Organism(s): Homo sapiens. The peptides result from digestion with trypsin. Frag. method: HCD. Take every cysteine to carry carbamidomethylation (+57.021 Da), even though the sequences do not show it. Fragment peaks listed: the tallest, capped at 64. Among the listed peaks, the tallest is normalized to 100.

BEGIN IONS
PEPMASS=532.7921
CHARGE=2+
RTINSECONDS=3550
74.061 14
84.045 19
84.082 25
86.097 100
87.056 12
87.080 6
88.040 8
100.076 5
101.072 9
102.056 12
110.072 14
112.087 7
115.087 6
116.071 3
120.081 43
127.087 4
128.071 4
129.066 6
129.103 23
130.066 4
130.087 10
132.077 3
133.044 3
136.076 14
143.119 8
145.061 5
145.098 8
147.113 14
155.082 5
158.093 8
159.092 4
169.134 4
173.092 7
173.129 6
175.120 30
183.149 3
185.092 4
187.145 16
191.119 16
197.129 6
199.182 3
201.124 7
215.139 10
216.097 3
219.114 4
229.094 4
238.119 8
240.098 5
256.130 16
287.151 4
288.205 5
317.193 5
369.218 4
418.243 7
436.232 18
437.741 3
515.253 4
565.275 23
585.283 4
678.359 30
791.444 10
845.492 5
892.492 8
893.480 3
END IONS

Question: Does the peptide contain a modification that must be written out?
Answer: No.

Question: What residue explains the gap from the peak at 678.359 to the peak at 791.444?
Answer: Here the gap is 113.085, a match for leucine or isoleucine (L/I) with its residue mass of 113.084.

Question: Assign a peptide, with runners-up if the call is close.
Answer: {"ATTLLEGGFR": 0.99}

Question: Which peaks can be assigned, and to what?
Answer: L/I immonium 86.097 | F immonium 120.081 | y1 175.120 | y6 678.359 | y5 565.275 | E-18 immonium 84.045 | y4 436.232 | b3-18 256.130 | internal-TL-28 187.145 | T immonium 74.061 | E immonium 102.056 | internal-TL 215.139 | y7 791.444 | y8 892.492 | y1-17 158.093 | a2 145.098 | R-17 immonium 112.087 | b2 173.092 | internal-TL-18 197.129 | b2-18 155.082 | b4-18 369.218 | y8-18^2 437.741

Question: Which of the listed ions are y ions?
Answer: y1, y4, y5, y6, y7 and y8.

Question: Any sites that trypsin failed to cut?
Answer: No site was missed.

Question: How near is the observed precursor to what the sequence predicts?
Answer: The calculated value is m/z 532.7904, and the resulting error is +3.2 ppm.

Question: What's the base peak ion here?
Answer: For m/z 86.097, the assignment is L/I immonium: the immonium ion of leucine or isoleucine.